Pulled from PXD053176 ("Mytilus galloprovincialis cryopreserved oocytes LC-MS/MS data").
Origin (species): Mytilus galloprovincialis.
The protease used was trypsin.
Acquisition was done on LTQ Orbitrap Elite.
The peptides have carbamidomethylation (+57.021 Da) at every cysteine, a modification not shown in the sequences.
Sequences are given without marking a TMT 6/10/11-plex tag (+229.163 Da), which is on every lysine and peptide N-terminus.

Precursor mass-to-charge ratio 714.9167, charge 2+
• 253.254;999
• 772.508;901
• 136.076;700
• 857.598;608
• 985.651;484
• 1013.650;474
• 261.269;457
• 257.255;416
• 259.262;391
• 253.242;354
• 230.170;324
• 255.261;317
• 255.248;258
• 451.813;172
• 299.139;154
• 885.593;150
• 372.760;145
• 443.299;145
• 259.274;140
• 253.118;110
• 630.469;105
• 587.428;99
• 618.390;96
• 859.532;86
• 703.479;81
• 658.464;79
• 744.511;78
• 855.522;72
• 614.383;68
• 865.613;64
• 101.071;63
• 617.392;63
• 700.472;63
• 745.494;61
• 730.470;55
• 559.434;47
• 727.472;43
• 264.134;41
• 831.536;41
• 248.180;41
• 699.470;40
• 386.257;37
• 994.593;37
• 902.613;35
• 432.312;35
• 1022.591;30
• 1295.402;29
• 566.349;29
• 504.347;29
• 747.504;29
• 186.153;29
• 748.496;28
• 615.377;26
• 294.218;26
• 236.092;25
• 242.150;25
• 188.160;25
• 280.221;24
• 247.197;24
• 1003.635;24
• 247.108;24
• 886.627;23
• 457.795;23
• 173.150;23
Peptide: KANLQYYA [0.95]
Molecular formula: C61[13C]8H107N13[15N]2O17
Theoretical neutral mass: 1427.8178 Da
Error: +0.7 ppm
Explained intensity: 45%
Cleavages seen: 6 of 7
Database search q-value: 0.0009
Protein: 26S proteasome regulatory subunit T5 (MGAL_10B045249, A0A8B6BI87)
Neutral mass: 1427.819 Da
Assigned peaks: b3 (772.508) | imm Y (136.076) | a4 (857.598) | a5 (985.651) | b5 (1013.650) | intact tag (230.170) | b4 (885.593) | b4 2+ (443.299) | y2 (253.118) | a2 (630.469) | b1 (587.428) | b2 (658.464) | a3 (744.511) | imm Q (101.071) | a1 (559.434)